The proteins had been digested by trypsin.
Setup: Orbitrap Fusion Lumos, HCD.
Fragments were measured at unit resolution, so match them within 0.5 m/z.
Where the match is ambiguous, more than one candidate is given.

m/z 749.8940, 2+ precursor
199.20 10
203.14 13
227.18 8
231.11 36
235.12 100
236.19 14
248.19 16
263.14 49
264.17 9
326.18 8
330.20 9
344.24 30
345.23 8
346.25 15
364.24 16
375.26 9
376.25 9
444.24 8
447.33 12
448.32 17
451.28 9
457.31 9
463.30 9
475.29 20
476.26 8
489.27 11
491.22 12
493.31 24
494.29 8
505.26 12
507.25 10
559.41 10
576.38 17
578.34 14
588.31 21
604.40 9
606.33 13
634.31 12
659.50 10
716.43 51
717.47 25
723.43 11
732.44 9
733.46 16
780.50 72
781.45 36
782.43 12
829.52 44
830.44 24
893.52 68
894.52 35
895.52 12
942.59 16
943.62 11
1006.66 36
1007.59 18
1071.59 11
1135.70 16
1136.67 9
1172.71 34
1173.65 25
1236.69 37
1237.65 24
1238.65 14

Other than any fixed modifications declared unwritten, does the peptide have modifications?
Yes. Modification(s): oxidation on M8.

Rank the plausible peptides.
YVTEIIGM[Oxidation]QSITK
Posterior probability: 99%

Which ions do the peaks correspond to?
235.12 (a2); 248.19 (y2); 263.14 (b2); 344.24 (y3-17); 346.25 (b3-18); 364.24 (b3); 447.33 (y8^2); 448.32 (y4); 475.29 (b4-18); 493.31 (b4); 494.29 (b4+i); 559.41 (y5-17 or y10-18^2); 576.38 (y5); 578.34 (a5); 588.31 (b5-18); 606.33 (b5); 723.43 (y6); 780.50 (y7); 781.45 (y7+i); 893.52 (y8); 894.52 (y8+i); 1006.66 (y9); 1007.59 (y9+i); 1135.70 (y10); 1136.67 (y10+i); 1236.69 (y11); 1237.65 (y11+i)

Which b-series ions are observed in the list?
b2, b3, b4 and b5.

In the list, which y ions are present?
y2, y4, y5, y6, y7, y8, y9, y10 and y11.

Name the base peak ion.
That peak, m/z 235.12, is a2: the first 2 residues (YV), charge 1+, minus CO.

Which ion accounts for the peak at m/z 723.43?
m/z: 723.43 | Ion: y6 | Description: the last 6 residues (MQSITK), charge 1+